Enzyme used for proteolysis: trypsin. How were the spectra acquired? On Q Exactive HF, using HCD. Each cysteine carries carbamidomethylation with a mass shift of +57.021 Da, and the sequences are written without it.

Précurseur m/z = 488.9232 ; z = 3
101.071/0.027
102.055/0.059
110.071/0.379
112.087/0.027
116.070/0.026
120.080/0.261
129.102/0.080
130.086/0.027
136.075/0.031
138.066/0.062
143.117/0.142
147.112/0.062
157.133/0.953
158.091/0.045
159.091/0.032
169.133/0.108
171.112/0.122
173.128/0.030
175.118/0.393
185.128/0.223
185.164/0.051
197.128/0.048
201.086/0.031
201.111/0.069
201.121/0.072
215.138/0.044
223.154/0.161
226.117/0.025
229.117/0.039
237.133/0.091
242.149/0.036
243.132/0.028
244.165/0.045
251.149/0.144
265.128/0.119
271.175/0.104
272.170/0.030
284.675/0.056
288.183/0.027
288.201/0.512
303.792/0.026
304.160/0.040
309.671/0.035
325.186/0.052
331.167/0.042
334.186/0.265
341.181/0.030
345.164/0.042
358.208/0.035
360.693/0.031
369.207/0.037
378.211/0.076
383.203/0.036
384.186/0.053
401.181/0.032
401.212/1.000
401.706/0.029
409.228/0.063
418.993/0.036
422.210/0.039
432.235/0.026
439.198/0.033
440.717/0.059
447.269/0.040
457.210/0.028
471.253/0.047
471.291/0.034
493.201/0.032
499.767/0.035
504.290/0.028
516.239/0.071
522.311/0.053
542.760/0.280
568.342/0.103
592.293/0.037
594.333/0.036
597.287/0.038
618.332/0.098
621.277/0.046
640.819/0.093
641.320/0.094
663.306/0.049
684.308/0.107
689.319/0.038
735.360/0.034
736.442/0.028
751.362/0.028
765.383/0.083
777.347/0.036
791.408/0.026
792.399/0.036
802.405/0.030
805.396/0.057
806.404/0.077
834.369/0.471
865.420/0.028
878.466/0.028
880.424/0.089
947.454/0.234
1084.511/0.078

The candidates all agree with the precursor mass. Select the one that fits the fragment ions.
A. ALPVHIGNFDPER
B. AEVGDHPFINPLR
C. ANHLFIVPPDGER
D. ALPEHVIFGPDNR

A - ALPVHIGNFDPER. Counting the matched b and y ions gives 14 for A, 3 for B, 2 for C and 4 for D.

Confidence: 99%
Ions assigned: 102.055 immonium E, 110.071 immonium H, 112.087 immonium R-NH3, 120.080 immonium F, 143.117 internal IG-CO, 157.133 a2, 158.091 y1-NH3, 169.133 internal PV-CO, 171.112 internal IG, 175.118 y1, 185.128 b2, 197.128 internal PV, 201.111 y3^2, 223.154 internal HI-CO, 237.133 internal VH, 251.149 internal HI, 304.160 y2, 334.186 internal PVH, 383.203 y3-H2O, 384.186 y3-NH3, 401.212 y3, 422.210 internal HIGN, 447.269 internal LPVH, 504.290 internal PVHIG, 516.239 y4, 542.760 y9^2, 592.293 y10^2, 618.332 internal PVHIGN, 640.819 y11^2, 641.320 y11^2 isotope, 663.306 y5, 777.347 y6, 834.369 y7, 947.454 y8, 1084.511 y9